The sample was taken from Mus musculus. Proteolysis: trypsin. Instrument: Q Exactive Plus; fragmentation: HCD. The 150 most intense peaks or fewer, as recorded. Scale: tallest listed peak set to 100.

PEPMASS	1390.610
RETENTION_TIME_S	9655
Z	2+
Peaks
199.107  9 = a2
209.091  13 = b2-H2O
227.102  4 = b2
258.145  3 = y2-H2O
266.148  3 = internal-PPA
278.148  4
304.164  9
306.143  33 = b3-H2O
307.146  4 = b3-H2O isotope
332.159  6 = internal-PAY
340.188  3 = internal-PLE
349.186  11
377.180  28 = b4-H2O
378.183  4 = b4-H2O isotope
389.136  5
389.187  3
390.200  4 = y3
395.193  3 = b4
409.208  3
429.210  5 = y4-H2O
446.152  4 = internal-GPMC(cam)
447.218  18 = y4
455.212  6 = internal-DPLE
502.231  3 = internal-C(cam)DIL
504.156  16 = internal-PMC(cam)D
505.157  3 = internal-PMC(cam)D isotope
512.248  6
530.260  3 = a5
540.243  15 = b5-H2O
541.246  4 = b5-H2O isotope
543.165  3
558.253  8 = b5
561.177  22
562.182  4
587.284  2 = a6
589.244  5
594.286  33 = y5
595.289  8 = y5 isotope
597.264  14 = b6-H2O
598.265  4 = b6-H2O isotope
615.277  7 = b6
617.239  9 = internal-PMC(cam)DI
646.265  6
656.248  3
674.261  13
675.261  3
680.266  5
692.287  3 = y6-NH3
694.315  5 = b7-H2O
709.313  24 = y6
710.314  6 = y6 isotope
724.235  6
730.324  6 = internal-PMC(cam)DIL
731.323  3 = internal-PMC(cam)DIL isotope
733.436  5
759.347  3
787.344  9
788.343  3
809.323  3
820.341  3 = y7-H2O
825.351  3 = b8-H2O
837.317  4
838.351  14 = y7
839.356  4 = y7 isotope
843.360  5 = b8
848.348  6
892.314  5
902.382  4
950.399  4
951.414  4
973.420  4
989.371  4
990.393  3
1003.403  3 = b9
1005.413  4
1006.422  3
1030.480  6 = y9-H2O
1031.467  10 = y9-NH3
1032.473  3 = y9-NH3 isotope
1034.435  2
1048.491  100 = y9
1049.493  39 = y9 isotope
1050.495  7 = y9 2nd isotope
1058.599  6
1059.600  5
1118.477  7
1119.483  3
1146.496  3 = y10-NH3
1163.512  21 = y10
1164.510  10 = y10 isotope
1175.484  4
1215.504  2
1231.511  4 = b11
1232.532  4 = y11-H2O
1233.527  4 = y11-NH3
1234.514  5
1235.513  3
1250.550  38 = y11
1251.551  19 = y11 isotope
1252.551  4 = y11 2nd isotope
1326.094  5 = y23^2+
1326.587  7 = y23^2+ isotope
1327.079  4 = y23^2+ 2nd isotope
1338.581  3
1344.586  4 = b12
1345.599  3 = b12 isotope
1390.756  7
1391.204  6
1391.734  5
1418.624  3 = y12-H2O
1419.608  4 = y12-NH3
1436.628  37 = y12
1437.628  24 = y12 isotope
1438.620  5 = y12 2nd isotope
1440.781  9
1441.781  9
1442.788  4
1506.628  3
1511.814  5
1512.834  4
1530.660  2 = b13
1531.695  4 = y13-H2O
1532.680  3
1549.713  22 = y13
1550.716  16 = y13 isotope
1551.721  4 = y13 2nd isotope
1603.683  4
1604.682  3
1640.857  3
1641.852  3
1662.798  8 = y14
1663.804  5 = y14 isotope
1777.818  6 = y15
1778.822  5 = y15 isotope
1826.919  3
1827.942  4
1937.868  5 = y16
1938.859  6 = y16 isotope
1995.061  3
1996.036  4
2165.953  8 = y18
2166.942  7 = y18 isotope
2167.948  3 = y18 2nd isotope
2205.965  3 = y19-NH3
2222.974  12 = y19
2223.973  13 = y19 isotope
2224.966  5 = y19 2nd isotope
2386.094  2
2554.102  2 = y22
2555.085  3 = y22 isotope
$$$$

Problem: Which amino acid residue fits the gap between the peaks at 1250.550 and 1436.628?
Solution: That is a gap of 186.078, so it matches tryptophan (W) (residue mass 186.079).

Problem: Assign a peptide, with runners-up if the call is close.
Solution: EPPAYGPMC(cam)DILWSDPLEDFGNEK
Assignment confidence: 0.99

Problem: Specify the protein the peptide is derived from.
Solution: Protein phosphatase 3 catalytic subunit alpha (Ppp3ca, P63328), residues 220 to 243.

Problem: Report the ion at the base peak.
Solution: m/z 1048.491, ion y9, the last 9 residues (PLEDFGNEK), charge 1+.

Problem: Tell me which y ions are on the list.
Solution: y3, y4, y5, y6, y7, y9, y10, y11, y12, y13, y14, y15, y16, y18, y19, y22 and y23.

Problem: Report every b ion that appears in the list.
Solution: b2, b4, b5, b6, b8, b9, b11, b12 and b13.